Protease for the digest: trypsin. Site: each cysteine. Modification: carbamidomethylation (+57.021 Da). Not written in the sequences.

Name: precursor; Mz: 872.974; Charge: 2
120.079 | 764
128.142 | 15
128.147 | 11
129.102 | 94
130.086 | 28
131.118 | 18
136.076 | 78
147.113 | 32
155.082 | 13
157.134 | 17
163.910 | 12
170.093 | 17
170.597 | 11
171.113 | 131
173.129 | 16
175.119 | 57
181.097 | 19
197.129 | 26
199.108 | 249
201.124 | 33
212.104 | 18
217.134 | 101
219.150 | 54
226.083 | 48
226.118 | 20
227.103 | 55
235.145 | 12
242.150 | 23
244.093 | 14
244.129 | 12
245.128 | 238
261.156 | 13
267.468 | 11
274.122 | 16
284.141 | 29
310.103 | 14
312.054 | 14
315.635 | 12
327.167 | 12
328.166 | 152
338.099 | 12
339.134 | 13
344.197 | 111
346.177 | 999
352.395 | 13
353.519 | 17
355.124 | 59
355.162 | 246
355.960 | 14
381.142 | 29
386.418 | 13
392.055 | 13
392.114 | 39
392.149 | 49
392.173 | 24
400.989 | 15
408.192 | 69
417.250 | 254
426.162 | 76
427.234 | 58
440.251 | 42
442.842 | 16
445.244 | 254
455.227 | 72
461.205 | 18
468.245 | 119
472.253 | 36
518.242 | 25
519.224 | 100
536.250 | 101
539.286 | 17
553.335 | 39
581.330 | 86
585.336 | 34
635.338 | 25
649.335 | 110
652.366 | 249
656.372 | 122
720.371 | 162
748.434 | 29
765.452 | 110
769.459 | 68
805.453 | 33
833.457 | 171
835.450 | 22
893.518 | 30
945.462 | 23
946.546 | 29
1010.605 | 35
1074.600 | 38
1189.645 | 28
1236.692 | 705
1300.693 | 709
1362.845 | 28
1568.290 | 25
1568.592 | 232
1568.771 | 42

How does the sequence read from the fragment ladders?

In neutral form, the 2+ precursor at m/z 872.974 has a mass of 1743.933 Da.

y ladder, starting at 19.018 for water plus a proton, read from the C-terminus:
y1 147.113: +128.095 = K
y2 261.156: +114.043 = N
y3 408.192: +147.036 = M(+15.99)
y4 536.250: +128.058 = Q
y5 649.335: +113.085 = L/I
y6 720.371: +71.036 = A
y7 833.457: +113.086 = L/I
y8 946.546: +113.089 = L/I
y9 1074.600: +128.054 = Q
y11 1300.693: +226.093 = a mass that would fit E + P
Last y ion to MH+: 444.25 = a gap, left open

Stepping through the b ions from the N-terminus, beginning from a proton (1.007):
b2 199.108: +198.101 = a mass that would fit P + T
b3 346.177: +147.069 = F
b4 445.244: +99.067 = V

The steps fix [198.101]FV[226.093]QLLALQM[+15.9949]NK, where a mass stands for residues that they leave open. Leu and Ile weigh the same, so both are written L.

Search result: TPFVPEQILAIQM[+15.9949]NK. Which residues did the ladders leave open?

198.101: TP, 198.100 by calculation
226.093: PE, 226.095 by calculation
Its calculated mass is 1743.923 Da, and the precursor gives 1743.933.

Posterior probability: 0.90
Peak identities:
- b3, 346.177
- imm. F, 120.079
- y11, 1300.693
- y11-64, 1236.692
- a4, 417.250
- b4, 445.244
- b2, 199.108
- int(PEQILA), 652.366
- int(PEQ), 355.162
- int(PF), 245.128
- y7, 833.457
- y6, 720.371
- b3-18, 328.166
- a2, 171.113
- y6-64, 656.372
- int(PEQI), 468.245
- int(PFV), 344.197
- y5, 649.335
- y4, 536.250
- int(PF-28), 217.134
- y4-17, 519.224
- y1-18, 129.102
- int(PEQIL), 581.330
- y3, 408.192
- y7-64, 769.459
- b4-18, 427.234
- int(PE), 227.103
- y9, 1074.600
- y4-64, 472.253
- y9-64, 1010.605
- y5-64, 585.336
- y1, 147.113
- y8, 946.546
- y1-17, 130.086
- int(VP), 197.129
- y4-18, 518.242
- int(QI), 242.150
- b2-18, 181.097
- y2, 261.156
- y2-17, 244.129